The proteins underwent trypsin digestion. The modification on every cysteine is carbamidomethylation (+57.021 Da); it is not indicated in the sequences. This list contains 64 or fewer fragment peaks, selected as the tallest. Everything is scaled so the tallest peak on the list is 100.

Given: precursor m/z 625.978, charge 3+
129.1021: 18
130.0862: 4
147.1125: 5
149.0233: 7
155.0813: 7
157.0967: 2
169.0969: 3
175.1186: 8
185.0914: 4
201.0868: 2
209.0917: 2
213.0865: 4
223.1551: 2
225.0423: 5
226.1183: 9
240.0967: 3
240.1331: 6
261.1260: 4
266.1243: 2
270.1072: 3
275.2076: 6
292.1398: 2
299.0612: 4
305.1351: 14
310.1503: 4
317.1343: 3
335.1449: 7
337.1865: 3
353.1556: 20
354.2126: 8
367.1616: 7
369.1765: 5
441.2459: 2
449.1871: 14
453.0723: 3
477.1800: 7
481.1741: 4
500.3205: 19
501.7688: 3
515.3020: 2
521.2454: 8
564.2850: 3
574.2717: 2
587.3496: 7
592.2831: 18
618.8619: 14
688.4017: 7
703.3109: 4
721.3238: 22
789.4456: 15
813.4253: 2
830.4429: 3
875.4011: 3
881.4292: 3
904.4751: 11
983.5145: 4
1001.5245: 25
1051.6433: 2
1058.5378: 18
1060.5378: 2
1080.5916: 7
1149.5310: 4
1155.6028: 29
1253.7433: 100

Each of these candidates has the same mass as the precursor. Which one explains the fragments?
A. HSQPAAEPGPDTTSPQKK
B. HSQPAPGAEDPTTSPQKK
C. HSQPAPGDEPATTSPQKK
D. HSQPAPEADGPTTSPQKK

Answer A: HSQPAAEPGPDTTSPQKK.

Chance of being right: 0.99
What each peak is:
m/z 1155.6028: y11
m/z 1001.5245: y9
m/z 721.3238: b7
m/z 353.1556: b3
m/z 500.3205: y4
m/z 592.2831: b6
m/z 1058.5378: y10
m/z 129.1021: y1-H2O
m/z 789.4456: y7
m/z 904.4751: y8
m/z 226.1183: int. QP
m/z 521.2454: b5
m/z 354.2126: int. PQK
m/z 587.3496: y5
m/z 155.0813: int. PG
m/z 688.4017: y6
m/z 367.1616: int. PGPD
m/z 335.1449: b3-H2O
m/z 240.1331: int. PAA
m/z 275.2076: y2
m/z 147.1125: y1
m/z 369.1765: int. PAAE
m/z 130.0862: y1-NH3
m/z 983.5145: y9-H2O
m/z 213.0865: int. PD
m/z 261.1260: b5^2
m/z 703.3109: b7-H2O
m/z 185.0914: int. SP
m/z 270.1072: int. GPD
m/z 564.2850: a6
m/z 875.4011: b9
m/z 169.0969: int. PA
m/z 441.2459: int. SPQK
m/z 157.0967: int. SP-CO
m/z 574.2717: b6-H2O
m/z 201.0868: int. AE